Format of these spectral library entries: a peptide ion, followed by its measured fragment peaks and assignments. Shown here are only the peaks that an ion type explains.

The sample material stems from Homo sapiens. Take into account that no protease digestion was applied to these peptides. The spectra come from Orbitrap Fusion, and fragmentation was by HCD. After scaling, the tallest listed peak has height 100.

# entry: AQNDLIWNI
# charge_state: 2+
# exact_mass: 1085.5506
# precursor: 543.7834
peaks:
[84.045,6] <imm(Q-NH3)>
[86.097,100] <imm(L/I)>
[87.056,11] <imm(N)>
[101.071,6] <imm(Q)>
[132.103,34] <y1>
[159.093,43] <imm(W)>
[183.078,6] <b2-NH3>
[199.182,6] <LI-CO internal>
[200.104,11] <b2>
[227.177,5] <LI internal>
[229.120,13] <y2-NH3>
[230.079,7] <ND internal>
[246.146,23] <y2>
[301.131,13] <WN internal>
[343.164,14] <NDL internal>
[415.201,13] <y3-NH3>
[429.176,10] <b4>
[432.227,33] <y3>
[456.248,6] <NDLI internal>
[524.251,5] <b5-H2O>
[525.235,6] <b5-NH3>
[638.318,8] <b6-NH3>
[655.346,40] <b6>
[824.404,5] <b7-NH3>
[841.426,16] <b7>
[955.466,12] <b8>
//
Confidence: 99%